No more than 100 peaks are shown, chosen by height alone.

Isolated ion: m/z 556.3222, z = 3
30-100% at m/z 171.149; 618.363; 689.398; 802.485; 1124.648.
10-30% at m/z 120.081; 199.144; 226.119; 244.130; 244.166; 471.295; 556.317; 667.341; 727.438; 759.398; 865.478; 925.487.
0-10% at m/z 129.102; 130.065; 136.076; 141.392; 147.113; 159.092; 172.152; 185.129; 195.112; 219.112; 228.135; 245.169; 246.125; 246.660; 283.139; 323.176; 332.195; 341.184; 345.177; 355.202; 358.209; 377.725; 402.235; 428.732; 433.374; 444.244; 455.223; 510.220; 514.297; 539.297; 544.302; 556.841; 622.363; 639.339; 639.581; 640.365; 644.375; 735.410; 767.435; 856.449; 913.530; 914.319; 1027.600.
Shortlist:
1. VVDKTPPQLAFLNPK | high
Formula: C78H127N19O21
Precursor mass error: -0.4 ppm
Bond coverage: 10 of 14
Taxon: Trichoplusia ni
Order not fixed by the main ion series: D3-T5, P7-Q8
Ions assigned: 147.113 [y(1)]; 244.166 [y(2)]; 358.209 [y(3)]; 471.295 [y(4)]; 618.363 [y(5)]; 689.398 [y(6)]; 802.485 [y(7)]; 1027.600 [y(9)]; 514.297 [y(9)^2+]; 1124.648 [y(10)]; 199.144 [b(2)]; 640.365 [b(6)]; 865.478 [b(8)]; 129.102 [y(1)-H2O]; 341.184 [y(3)-NH3]; 622.363 [b(6)-H2O]; 171.149 [a(2)]; 185.129 [internal LA]; 195.112 [internal PP]; 219.112 [internal AF]; 226.119 [internal PQ]; 228.135 [internal LN]; 244.130 [internal DK]; 332.195 [internal LAF]; 345.177 [internal DKT]; 444.244 [internal VDKT]; 120.081 [immonium F]; 172.152 [a(2) M+1]; 245.169 [y(2) M+1]

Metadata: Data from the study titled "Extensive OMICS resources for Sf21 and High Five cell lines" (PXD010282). Species in the dataset: Spodoptera frugiperda and Trichoplusia ni. Experimental condition: strain: High Five; material: cells; extract: tryptic peptides, high pH reversed-phase prefractionated; method: MaxQuant Andromeda peak list, HCD FTMS. Proteins were cut into peptides with trypsin. Note that fragments of known charge are reported as if singly charged.